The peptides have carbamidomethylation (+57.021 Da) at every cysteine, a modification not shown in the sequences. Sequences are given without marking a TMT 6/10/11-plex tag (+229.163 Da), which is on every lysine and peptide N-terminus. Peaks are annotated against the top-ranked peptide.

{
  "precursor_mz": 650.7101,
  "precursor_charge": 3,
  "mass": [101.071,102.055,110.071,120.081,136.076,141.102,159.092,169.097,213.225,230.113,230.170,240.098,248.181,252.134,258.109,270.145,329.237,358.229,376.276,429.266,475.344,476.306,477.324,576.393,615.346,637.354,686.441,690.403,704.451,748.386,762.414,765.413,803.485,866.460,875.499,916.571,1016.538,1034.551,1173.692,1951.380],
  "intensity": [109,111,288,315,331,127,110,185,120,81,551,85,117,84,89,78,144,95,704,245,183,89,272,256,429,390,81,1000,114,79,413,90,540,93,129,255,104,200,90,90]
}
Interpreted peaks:
ion	m/z
Imm-Q	101.071
Imm-F	120.081
int. PA-CO	141.102
int. PA	169.097
int. TQ	230.113
cleaved tag	230.170
int. PAT-H2O	252.134
int. PAT	270.145
b1	329.237
y1	376.276
b2	476.306
y2	477.324
y3	637.354
b4	690.403
y4-NH3	748.386
y4	765.413
b5	803.485
y5	866.460
b6	916.571
y7-H2O	1016.538
y7	1034.551
Ranked matches:
1. VFVDLLPATQCTK - very high
Mods: only the fixed ones
Elemental formula: C83[13C]8H150N18[15N]2O24S
Theoretical neutral mass: 1949.1062 Da
Share of listed intensity explained: 62%
Backbone bonds with an ion: 10 of 12
Protein's organism: Homo sapiens

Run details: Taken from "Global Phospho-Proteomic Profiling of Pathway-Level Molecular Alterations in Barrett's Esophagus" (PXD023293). The sample was obtained from Homo sapiens. Conditions of this sample: material: esophageal biopsy; multiplexed: Barrett's esophagus, paired adjacent normal and non-Barrett's control biopsies. The protease used was trypsin. What were the spectra measured on? Q Exactive HF-X. Multiply charged fragments may be listed at their singly charged m/z, since the data were charge-deconvoluted.